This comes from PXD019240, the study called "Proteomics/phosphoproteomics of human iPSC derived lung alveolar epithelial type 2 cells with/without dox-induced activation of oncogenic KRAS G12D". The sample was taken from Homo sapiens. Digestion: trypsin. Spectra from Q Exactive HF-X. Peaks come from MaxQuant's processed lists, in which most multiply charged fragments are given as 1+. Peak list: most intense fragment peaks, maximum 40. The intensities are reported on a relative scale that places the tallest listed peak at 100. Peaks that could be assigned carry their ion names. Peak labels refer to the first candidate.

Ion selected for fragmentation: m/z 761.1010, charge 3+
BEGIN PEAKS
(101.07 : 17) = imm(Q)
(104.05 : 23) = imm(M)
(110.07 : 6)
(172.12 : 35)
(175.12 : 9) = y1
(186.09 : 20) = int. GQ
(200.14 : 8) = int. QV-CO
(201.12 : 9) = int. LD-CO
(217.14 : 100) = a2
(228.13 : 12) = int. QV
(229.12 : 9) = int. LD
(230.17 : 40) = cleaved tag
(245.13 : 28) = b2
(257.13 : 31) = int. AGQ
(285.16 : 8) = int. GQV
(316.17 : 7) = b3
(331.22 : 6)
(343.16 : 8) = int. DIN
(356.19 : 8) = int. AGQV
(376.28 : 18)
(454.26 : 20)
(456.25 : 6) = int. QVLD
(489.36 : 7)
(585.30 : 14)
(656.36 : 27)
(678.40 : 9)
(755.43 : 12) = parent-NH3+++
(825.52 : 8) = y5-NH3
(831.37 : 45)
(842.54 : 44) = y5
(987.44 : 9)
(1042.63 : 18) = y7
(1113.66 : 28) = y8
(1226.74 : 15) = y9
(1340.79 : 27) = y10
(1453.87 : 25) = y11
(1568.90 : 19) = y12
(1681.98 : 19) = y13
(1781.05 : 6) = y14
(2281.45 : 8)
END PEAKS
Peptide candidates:
1) MIAGQVLDINLAAEPK(+229.16)VNR | 99%
Bond coverage: 12 of 18; Protein: Heterogeneous nuclear ribonucleoproteins C1/C2 (HNRNPC, P07910); Taxon: Homo sapiens; Residues whose order the peaks leave open: M1-I2, G4-Q5, A13-E14, P15-N18